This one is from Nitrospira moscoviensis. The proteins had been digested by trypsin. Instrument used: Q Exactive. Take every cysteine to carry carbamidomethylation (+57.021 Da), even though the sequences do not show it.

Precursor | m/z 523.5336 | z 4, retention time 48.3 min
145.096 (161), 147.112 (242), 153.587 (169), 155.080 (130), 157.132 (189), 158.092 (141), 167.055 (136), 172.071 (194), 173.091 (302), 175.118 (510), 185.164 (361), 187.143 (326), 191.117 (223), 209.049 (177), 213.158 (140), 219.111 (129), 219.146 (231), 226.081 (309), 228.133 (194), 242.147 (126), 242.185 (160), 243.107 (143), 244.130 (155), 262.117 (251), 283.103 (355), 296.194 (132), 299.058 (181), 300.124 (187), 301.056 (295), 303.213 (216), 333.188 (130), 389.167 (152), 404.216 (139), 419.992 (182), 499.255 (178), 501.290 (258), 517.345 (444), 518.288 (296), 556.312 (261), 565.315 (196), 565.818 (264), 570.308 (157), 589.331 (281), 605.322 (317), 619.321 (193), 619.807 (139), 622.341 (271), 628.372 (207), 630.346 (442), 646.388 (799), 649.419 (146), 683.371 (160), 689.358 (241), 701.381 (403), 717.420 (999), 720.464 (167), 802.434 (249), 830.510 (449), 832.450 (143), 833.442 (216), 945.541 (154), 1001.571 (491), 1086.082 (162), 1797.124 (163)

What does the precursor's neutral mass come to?
The m/z less the proton mass (1.00728), all multiplied by 4, is 2090.105 Da.

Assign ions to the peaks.
147.112	y1+
303.213	y2+
517.345	y4+
646.388	y5+
717.420	y6+
830.510	y7+
1001.571	y9+
501.290	y9++
565.315	y10++
622.341	y11++
242.185	b2+
630.346	b6+
701.381	b7+
628.372	y5-H2O+
556.312	y10-H2O++
683.371	b7-H2O+
244.130	internal TAA
389.167	internal TDTA
565.818	y10++ M+1

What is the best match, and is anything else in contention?
1) LKTDTAAFNQGNLAETLRK (confidence 99%)

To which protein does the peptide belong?
Uncharacterized protein (NITMOv2_3174, A0A0K2GF39), residues 40 to 58.

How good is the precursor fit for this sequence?
theoretical_mz=523.5353; error=-3.2 ppm.

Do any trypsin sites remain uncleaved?
The chain stayed uncut after K2 and R18, which makes 2.

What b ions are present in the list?
b2, b6 and b7.